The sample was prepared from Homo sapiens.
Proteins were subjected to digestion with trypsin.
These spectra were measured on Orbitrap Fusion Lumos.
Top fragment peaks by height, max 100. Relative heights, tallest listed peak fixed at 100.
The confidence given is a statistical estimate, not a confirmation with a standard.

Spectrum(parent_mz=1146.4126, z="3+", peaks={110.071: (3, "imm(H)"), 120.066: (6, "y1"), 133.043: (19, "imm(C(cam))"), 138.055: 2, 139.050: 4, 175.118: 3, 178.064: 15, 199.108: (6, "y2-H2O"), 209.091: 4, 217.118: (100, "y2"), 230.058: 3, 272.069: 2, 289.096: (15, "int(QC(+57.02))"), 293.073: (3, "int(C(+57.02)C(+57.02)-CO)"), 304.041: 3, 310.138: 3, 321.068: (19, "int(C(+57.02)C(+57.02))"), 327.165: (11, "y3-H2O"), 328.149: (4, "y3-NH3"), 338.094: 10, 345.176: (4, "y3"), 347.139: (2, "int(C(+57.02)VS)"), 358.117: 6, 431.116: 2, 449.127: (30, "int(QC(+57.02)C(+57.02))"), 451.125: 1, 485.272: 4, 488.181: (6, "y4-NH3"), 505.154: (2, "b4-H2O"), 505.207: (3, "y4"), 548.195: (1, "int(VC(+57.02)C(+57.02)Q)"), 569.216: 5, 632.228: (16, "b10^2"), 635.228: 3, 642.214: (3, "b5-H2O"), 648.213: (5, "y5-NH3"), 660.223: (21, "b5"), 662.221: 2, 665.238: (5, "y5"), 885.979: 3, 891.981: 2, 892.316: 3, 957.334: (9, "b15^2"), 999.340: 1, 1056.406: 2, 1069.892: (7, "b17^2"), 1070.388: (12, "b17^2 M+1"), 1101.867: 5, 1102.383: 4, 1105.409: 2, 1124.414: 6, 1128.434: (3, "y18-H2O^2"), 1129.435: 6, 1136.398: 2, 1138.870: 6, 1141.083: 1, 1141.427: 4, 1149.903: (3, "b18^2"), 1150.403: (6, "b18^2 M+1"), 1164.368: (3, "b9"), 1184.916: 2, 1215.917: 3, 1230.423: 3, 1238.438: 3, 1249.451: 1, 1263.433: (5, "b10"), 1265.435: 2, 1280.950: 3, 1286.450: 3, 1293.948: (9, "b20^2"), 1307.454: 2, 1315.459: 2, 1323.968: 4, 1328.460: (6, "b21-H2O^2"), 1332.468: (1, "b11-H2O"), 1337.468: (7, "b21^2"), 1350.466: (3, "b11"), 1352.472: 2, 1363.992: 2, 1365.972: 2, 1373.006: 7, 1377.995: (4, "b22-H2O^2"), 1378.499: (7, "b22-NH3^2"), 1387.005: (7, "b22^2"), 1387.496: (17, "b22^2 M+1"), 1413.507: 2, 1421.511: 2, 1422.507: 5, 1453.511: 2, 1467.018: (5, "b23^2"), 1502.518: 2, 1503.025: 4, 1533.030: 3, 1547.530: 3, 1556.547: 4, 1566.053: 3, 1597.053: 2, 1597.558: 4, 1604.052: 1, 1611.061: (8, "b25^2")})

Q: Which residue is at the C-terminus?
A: T, threonine.

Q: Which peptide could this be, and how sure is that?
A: TTC(+57.02)C(+57.02)HPSC(+57.02)C(+57.02)VSSC(+57.02)C(+57.02)RPQC(+57.02)C(+57.02)QSVC(+57.02)C(+57.02)QPT (very strong, 99%)

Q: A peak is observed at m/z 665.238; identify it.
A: You are looking at y5 at m/z 665.238, which corresponds to the last 5 residues (CCQPT), charge 1+.